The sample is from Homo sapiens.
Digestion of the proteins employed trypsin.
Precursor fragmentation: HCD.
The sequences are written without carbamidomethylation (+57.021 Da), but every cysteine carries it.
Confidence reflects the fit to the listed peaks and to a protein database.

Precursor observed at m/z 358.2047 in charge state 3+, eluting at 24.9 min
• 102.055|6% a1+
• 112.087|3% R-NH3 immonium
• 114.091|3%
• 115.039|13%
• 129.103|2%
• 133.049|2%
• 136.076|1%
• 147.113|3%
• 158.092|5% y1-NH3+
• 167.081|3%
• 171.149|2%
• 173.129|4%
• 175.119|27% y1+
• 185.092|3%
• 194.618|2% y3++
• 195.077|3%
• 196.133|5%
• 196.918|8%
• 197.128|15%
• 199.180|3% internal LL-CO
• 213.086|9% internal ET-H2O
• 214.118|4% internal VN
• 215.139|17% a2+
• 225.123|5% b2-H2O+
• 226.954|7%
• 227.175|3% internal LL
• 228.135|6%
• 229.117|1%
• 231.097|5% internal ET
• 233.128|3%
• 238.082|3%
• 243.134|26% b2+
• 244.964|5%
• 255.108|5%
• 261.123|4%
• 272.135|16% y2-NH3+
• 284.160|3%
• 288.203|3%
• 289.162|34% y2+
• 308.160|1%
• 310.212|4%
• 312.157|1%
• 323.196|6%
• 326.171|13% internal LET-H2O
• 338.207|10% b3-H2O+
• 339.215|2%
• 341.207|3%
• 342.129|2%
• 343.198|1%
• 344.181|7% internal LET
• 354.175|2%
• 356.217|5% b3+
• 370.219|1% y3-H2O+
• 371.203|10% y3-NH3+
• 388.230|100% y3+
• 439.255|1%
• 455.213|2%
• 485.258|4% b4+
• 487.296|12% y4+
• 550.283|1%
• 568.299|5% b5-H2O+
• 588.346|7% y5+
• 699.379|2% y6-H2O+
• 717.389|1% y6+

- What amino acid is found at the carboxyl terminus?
  Arginine, i.e. R.

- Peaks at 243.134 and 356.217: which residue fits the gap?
  Observed 113.083, residue mass 113.084, matched to leucine or isoleucine (L/I).

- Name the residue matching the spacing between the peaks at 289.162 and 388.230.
  Taking the difference yields 99.068, in agreement with valine (V), residue mass 99.068.

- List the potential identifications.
  ELLETVVNR
Certainty: 0.99